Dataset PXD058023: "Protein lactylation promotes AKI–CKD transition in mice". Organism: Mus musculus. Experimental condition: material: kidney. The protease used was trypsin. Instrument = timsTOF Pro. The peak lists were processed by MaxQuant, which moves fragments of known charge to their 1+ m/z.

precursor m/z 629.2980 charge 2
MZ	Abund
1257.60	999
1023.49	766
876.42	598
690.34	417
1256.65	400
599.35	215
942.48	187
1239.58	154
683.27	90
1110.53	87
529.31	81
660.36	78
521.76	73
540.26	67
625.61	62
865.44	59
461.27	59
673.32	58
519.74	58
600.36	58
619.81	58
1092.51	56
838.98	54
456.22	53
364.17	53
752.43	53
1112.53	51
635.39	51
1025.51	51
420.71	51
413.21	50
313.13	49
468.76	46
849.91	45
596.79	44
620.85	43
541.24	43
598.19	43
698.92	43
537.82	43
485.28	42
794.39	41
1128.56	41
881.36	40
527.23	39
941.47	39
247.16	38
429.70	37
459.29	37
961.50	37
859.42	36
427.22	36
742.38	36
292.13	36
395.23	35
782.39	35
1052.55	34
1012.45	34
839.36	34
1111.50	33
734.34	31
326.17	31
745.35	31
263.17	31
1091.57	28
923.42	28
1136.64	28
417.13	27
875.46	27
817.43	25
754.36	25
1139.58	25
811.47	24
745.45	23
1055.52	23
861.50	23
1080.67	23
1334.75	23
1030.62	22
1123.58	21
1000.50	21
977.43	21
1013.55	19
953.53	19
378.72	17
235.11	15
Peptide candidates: {"FSFWDK[hydroxyisobutyryl]DAR": 0.90}
Monoisotopic mass: 1256.5826 Da
Precursor mass error: -0.9 ppm
Matched intensity: 46%
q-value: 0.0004
Assigned peaks:
y5	690.34
y6	876.42
y7	1023.49
y8	1110.53
b2	235.11
b5	683.27
b7	1012.45
y5-NH3	673.32
y6-H2O++	429.70
y8-H2O	1092.51
b3-H2O	364.17
precursor	1257.60